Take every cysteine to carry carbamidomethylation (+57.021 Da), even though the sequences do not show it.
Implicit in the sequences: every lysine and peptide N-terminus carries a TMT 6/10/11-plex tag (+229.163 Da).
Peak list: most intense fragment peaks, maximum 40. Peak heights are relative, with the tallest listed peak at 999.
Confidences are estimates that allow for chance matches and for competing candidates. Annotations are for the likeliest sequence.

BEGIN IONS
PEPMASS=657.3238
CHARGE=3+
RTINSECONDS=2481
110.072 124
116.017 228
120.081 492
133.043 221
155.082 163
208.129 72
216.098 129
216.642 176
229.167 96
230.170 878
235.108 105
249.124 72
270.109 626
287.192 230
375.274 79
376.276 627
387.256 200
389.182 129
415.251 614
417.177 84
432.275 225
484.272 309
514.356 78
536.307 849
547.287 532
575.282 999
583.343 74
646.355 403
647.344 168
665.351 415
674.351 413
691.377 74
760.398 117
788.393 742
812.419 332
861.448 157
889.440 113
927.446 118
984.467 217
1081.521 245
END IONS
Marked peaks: y1 at 376.28, y2 at 536.31, y3 at 665.35, y4 at 812.42, y5 at 927.45, y6 at 984.47, y7 at 1081.52, b1 at 287.19, b2 at 415.25, b3 at 575.28, b4 at 674.35, b5 at 788.39, b6 at 889.44, y3-H2O at 647.34, a2 at 387.26, a3 at 547.29, a4 at 646.36, a5 at 760.40, a6 at 861.45, internal PG at 155.08, internal NT at 216.10, internal PGD at 270.11, internal PGDF at 417.18, Imm-F at 120.08, Imm-C(cam) at 133.04, whole tag at 230.17
Ranking:
  GQCVNTPGDFECK | firm, 99%
Formula: C77[13C]8H134N20[15N]2O27S2 | Monoisotopic mass: 1968.9439 Da | Share of listed intensity explained: 85% | Cleavages seen: 12 of 12 | Source protein: Fibrillin-1 (Fbn1, Q61554) | Protein positions: 1086-1098 | Taxon: Mus musculus | Stretches of unproven order: none

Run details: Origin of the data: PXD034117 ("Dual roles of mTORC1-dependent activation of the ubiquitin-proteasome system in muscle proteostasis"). Sample species: Mus musculus. Sample conditions: material: skeletal muscle. The peptides come from proteins digested with trypsin. Note that the instrument was Q Exactive HF.